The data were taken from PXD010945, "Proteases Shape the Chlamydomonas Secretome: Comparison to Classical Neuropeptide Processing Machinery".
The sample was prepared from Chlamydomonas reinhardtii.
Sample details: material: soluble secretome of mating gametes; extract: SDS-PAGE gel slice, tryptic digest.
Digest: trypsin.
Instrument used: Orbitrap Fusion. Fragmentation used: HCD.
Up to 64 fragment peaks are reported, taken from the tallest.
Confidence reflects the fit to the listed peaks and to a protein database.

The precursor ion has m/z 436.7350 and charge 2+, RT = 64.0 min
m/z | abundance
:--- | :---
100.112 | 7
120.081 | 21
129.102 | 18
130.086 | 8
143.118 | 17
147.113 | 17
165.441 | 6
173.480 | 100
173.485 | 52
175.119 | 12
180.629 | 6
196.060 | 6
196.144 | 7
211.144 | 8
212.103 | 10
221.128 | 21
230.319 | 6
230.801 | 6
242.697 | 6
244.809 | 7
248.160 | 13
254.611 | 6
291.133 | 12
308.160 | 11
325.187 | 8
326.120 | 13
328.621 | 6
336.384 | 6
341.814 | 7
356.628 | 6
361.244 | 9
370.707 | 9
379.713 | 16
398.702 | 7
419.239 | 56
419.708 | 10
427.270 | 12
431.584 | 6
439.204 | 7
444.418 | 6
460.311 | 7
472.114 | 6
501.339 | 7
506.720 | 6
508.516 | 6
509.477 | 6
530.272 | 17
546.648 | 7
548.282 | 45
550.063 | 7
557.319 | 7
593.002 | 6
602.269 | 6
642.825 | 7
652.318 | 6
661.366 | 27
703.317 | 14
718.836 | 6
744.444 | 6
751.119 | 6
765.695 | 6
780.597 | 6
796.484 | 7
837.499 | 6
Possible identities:
  NPLEPFR (0.99)
Molecular formula: C40H61N11O11
Error: +0.3 ppm
Share of listed intensity explained: 29%
Backbone bonds with an ion: 5 of 6
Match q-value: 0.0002
From protein: Tr-type G domain-containing protein (CHLRE_06g284750v5, A0A2K3DPW5)
Taxon: Chlamydomonas reinhardtii
Measured neutral mass: 871.455 Da
Stretches of unproven order: P5-F6
Fragment annotation: 419.239 (y3); 548.282 (y4); 661.366 (y5); 120.081 (imm F); 530.272 (y4-H2O); 379.713 (y6++); 175.119 (y1); 308.160 (b3-NH3); 212.103 (b2); 370.707 (y6-H2O++); 325.187 (b3)